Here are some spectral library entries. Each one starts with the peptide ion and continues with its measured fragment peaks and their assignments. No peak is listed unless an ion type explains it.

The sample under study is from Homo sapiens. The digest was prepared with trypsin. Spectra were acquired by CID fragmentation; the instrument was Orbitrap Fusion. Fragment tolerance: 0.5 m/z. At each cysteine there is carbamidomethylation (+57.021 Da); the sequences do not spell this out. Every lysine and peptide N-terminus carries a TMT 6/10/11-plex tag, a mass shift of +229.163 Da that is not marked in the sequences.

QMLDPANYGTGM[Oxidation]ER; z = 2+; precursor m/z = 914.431
358.30; 4 (b1)
489.30; 5 (b2)
717.43; 100 (b4)
718.41; 9 (b4 isotope)
982.48; 3 (b7-NH3)
999.56; 4 (b7)
1111.47; 62 (y10)
1112.34; 10 (y10 isotope)
1162.49; 5 (b8)
1226.60; 22 (y11)
1227.67; 12 (y11 isotope)
P(correct): 0.95

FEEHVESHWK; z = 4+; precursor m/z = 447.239
159.02; 22 (immonium W)
281.74; 23 (y2^2)
359.27; 5 (y1-NH3)
376.27; 88 (y1)
386.82; 77 (b4^2)
393.86; 57 (y4^2)
436.37; 18 (b5^2)
500.97; 32 (b6^2)
506.32; 70 (b2)
507.75; 100 (y6^2)
544.43; 29 (b7^2 or y2-H2O)
562.38; 61 (y2)
563.31; 19 (y2 isotope)
613.00; 40 (b8^2)
635.33; 28 (b3)
772.43; 5 (b4)
P(correct): 0.99